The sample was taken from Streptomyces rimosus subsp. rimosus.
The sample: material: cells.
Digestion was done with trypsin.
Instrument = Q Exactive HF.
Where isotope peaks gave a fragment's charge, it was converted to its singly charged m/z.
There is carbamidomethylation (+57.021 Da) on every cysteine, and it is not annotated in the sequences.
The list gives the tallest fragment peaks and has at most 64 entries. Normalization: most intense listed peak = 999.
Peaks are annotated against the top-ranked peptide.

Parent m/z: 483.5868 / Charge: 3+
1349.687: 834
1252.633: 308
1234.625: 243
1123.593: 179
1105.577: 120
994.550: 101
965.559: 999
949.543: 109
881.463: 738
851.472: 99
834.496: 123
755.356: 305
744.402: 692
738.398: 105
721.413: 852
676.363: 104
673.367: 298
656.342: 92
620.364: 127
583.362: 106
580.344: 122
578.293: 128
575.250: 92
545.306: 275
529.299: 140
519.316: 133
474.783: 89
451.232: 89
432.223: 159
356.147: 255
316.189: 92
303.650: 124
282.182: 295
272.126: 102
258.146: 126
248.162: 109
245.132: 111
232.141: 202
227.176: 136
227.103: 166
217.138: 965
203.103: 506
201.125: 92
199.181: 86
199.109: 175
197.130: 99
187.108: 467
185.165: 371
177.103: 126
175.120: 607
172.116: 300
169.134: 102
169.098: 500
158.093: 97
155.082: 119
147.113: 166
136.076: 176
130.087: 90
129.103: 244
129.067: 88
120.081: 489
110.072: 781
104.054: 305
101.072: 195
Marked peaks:
ion	m/z
y1	175.12
y3	432.22
y4	545.31
y5	673.37
y6	744.40
y7	881.46
y8	994.55
y9	1123.59
y10	1252.63
y11	1349.69
b2	197.13
y1-NH3	158.09
y5-NH3	656.34
y9-H2O	1105.58
y10-H2O	1234.63
a2	169.13
internal-PEE	356.15
internal-ELHA	451.23
imm Q	101.07
imm H	110.07
Best hit: VPEELHAQLQER
Match confidence: 99%
Competing matches: none
Molecular formula: C62H101N19O21
Calculated monoisotopic mass: 1447.7419 Da
Mass error: -2.3 ppm
Explained intensity: 38%
Backbone bonds with an ion: 10 of 11
Protein: Ribbon-helix-helix protein, copG family (SRIMR7_41600, A0ABY3ZFN1)
Protein positions: 9-20
Precursor neutral mass: 1447.739 Da
Stretches of unproven order: Q10-E11